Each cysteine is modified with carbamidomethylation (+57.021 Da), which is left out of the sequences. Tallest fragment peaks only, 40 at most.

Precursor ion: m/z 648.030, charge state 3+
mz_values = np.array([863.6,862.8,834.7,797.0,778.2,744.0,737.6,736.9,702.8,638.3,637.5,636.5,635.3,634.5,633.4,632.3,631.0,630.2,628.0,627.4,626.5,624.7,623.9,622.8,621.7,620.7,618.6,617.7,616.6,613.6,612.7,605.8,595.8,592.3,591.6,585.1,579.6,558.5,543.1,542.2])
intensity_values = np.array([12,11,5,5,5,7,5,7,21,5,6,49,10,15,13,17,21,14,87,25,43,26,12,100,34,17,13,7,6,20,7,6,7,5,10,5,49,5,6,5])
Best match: not identified
Neutral mass: 1941.068 Da

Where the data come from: Digestion enzyme: trypsin. MS/MS fragmentation: CID. The fragment scans are low resolution (about ±0.5 m/z).